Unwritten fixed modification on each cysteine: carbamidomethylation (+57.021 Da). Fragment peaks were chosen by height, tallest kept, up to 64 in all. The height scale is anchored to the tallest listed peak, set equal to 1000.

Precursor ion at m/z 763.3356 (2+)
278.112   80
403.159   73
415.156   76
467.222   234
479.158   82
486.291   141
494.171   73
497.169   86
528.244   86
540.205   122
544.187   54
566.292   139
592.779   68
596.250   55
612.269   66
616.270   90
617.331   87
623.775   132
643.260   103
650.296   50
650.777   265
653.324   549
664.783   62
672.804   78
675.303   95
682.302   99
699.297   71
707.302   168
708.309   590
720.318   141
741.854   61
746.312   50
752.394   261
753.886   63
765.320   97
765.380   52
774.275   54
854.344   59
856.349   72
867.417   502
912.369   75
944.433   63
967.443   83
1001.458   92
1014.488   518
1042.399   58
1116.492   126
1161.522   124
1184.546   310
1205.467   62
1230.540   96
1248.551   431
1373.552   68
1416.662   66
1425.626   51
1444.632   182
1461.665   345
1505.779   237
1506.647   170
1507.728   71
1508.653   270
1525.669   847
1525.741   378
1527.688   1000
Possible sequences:
* YNSM[+15.9949]FDVSVYER	99%
Modifications: oxidation on M4; Precursor mass error: +0.8 ppm; Bonds covered: 8 of 11; Precursor neutral mass: 1524.657 Da; Stretches of unproven order: Y1-N2, Y10-R12
Fragment annotation: 278.112 = b_2+ | 467.222 = y_3+ | 494.171 = b_4-H2O+ | 497.169 = internal SM[+15.9949]FD | 566.292 = y_4+ | 616.270 = y_10-NH3++ | 653.324 = y_5+ | 672.804 = y_11-H2O++ | 752.394 = y_6+ | 774.275 = b_6+ | 867.417 = y_7+ | 1014.488 = y_8+ | 1161.522 = y_9+ | 1230.540 = y_10-H2O+ | 1248.551 = y_10+ | 1525.669 = parent+

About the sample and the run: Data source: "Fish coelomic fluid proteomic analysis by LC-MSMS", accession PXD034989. The peptides result from digestion with trypsin. MS/MS acquired on timsTOF Pro.